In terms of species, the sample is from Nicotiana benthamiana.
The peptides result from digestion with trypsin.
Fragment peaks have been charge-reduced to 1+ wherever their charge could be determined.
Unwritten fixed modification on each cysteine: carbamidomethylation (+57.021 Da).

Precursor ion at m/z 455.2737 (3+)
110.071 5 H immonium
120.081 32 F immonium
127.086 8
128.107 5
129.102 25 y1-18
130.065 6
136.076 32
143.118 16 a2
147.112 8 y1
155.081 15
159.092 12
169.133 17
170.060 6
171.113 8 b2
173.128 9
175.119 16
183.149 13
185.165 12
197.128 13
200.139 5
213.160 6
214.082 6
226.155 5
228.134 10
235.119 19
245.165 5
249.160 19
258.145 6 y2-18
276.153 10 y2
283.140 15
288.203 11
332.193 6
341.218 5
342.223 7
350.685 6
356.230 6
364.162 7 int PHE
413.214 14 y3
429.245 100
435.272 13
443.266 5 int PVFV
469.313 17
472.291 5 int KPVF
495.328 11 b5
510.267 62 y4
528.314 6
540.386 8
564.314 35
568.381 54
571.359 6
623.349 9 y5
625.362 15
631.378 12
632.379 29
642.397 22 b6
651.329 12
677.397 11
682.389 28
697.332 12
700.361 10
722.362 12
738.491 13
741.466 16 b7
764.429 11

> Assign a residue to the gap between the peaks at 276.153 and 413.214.
The residue matching the gap of 137.061 is histidine (H), residue mass 137.059.

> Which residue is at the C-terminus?
The residue is lysine (K).

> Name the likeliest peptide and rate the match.
GIKPVFVIPHEK
Chance of being right: 99%
Runners-up: n/a

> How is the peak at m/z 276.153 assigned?
m/z 276.153 is identified as y2, representing the last 2 residues (EK), charge 1+.